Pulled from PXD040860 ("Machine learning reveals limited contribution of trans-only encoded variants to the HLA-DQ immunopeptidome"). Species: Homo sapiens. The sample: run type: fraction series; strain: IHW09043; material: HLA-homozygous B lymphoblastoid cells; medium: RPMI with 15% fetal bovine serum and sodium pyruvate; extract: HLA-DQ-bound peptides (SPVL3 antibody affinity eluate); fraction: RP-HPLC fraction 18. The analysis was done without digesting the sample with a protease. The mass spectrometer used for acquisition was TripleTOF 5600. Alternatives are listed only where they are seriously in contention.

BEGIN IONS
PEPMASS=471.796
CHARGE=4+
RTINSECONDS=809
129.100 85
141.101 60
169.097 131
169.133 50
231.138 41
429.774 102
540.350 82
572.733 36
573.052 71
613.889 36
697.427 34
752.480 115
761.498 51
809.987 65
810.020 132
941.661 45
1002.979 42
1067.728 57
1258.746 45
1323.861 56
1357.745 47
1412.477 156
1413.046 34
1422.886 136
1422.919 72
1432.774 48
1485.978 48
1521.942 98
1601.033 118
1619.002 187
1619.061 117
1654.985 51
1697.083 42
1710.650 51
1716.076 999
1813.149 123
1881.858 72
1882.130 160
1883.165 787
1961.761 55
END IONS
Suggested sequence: APPPVVGAKRLAARAGKKP, 90%
Modified residues: none
Molecular formula: C85H150N28O20
Theoretical neutral mass: 1883.1581 Da
Share of listed intensity explained: 44%
Backbone bonds with an ion: 5 of 18
From protein: Next to BRCA1 gene 1 protein (NBR1, Q14596)
Residues: 92-110
Assigned peaks: 141.101 = a2, 169.097 = b2, 429.774 = y17++++, 540.350 = y16+++, 761.498 = y15++, 810.020 = y16++, 1422.886 = y14, 1521.942 = y15, 1619.002 = y16, 1716.076 = y17, 1813.149 = y18